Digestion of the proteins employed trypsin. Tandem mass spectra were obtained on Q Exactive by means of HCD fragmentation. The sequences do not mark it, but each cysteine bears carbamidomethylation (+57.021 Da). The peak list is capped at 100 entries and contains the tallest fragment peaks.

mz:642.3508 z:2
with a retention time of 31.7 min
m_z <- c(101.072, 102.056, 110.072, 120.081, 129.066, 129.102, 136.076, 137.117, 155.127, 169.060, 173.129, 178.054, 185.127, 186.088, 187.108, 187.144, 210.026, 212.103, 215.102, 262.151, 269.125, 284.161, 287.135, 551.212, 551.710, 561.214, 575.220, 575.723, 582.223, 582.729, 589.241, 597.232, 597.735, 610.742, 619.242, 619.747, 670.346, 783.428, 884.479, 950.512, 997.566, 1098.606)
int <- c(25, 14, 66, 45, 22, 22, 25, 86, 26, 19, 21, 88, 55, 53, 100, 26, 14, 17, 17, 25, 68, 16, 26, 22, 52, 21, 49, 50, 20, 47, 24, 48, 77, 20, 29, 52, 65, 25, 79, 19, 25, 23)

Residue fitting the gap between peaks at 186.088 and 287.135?
The separation is 101.047, consistent with threonine (T) at residue mass 101.048.

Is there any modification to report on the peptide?
Yes, list a heavy SILAC label on R11.

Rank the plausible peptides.
1. GQTLTLTQQQR(+10): 99%

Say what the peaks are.
884.48 [y7]; 269.13 [b3-H2O]; 670.35 [y5]; 185.13 [y1]; 186.09 [b2]; 287.14 [b3]; 101.07 [imm(Q)]; 783.43 [y6]; 997.57 [y8]; 1098.61 [y9]; 169.06 [b2-NH3]

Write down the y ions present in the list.
y1, y5, y6, y7, y8 and y9.

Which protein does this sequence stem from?
Calcium-transporting ATPase type 2C member 1 (ATP2C1, P98194, Homo sapiens), residues 497 to 507.